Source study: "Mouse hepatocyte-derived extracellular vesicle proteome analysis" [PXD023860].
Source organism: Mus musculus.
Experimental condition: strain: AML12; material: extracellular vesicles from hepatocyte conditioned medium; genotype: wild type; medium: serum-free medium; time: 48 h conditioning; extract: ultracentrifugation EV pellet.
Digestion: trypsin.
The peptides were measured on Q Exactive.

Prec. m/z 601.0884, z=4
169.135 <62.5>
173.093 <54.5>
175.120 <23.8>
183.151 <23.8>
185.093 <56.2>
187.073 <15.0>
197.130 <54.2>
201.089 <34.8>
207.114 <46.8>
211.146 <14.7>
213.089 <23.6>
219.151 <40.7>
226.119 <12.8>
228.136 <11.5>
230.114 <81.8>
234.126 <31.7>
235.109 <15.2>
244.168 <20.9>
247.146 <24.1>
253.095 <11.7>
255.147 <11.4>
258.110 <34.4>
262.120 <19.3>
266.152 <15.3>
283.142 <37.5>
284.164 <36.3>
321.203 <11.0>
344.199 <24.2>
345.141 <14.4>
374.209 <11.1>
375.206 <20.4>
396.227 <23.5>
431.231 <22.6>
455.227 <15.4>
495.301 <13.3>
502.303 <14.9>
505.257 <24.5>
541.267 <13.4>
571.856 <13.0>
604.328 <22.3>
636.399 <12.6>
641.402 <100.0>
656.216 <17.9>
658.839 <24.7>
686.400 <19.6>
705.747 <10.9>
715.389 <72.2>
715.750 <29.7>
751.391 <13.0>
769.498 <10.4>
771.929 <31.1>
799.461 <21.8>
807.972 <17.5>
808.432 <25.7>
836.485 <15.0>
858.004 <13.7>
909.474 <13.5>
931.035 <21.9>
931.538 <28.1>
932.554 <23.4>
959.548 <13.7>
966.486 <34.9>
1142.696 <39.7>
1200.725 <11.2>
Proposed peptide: [Carbamidomethyl]-AESPVFVQTDKPIYKPGQIVK (prob. 30%); alternatively AE[Carbamidomethyl]SPVFVQTDKPIYKPGQIVK (prob. 5%)
Localization is not certain.
Neutral mass: 2400.324 Da
Explained peaks, assuming the first:
mz,ion
641.40,y6
230.11,a2
1142.70,y10
283.14,int(PGQ)
284.16,int(SPV)
258.11,b2
931.54,y16++ M+1
344.20,int(PVF)
396.23,int(PGQI)
932.55,y8
431.23,int(SPVF)
931.04,y16++
799.46,y14-NH3++
244.17,y4++
375.21,int(FVQ)
686.40,y18+++
807.97,y14++
266.15,int(SPV-H2O)
502.30,int(KPIY)
345.14,b3
541.27,b5
571.86,y10++
374.21,int(PIY)
321.20,y6++
769.50,y7